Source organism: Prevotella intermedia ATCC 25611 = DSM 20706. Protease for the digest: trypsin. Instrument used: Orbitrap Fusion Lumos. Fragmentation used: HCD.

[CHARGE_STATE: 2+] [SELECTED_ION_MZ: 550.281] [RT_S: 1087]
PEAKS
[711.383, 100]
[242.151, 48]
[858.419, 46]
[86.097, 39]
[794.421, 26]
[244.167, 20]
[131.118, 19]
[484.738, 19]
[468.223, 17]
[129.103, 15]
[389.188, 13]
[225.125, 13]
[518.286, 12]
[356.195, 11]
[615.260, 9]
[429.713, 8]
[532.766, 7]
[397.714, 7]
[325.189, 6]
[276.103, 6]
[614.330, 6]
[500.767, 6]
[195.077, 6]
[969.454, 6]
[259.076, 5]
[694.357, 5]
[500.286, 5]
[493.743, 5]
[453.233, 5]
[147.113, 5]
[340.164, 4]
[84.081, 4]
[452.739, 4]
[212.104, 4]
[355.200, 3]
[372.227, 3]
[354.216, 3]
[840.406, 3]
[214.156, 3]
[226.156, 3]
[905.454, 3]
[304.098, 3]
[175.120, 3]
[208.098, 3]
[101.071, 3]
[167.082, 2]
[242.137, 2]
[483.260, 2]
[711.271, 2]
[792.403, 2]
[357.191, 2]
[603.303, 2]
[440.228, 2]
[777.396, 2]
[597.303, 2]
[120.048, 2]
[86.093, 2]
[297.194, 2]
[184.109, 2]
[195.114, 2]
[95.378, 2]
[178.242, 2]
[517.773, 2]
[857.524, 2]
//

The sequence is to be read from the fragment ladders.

The precursor sits at m/z 550.281 with charge 2+, so the neutral mass is 1098.547 Da.

y-ion ladder, read starting at the C-terminus, from H2O plus a proton (19.018):
y1 147.113: +128.095 = K
y2 244.167: +97.054 = P
y3 372.227: +128.060 = Q
y4 500.286: +128.059 = Q
y5 614.330: +114.044 = N
y6 711.383: +97.053 = P
y7 858.419: +147.036 = M(+15.99)
Spacing between the final y ion and MH+: 241.14 = possibly L/I + Q (order not shown)

Beginning at a proton (1.007), read the b ions from the N-terminus:
b2 242.151: +241.144 = possibly L/I + Q (order not shown)
b3 389.188: +147.037 = M(+15.99)

Result: {241.144}M[Oxidation]PNQQPK, incomplete where a mass is shown.

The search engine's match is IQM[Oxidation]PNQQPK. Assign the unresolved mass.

IQ weighs 241.143, for the gap of 241.144.
Its calculated mass is 1098.549 Da, and the precursor gives 1098.547.

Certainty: confident
Peak identities: 147.113 [y1]; 244.167 [y2]; 372.227 [y3]; 500.286 [y4]; 614.330 [y5]; 711.383 [y6]; 356.195 [y6^2+]; 858.419 [y7]; 429.713 [y7^2+]; 493.743 [y8^2+]; 242.151 [b2]; 389.188 [b3]; 129.103 [y1-H2O]; 226.156 [y2-H2O]; 354.216 [y3-H2O]; 355.200 [y3-NH3]; 483.260 [y4-NH3]; 242.137 [y4-NH3^2+]; 597.303 [y5-NH3]; 694.357 [y6-NH3]; 794.421 [y7-CH4SO]; 397.714 [y7-CH4SO^2+]; 969.454 [y8-NH3]; 225.125 [b2-NH3]; 325.189 [b3-CH4SO]; 792.403 [b7-CH4SO]; 214.156 [a2]; 518.286 [p-CH4SO^2+]; 184.109 [internal PN-CO]; 212.104 [internal PN]; 276.103 [internal QM[Oxidation]]; 340.164 [internal PNQ]; 468.223 [internal PNQQ]; 84.081 [imm. K-NH3]; 86.097 [imm. L/I]; 101.071 [imm. Q]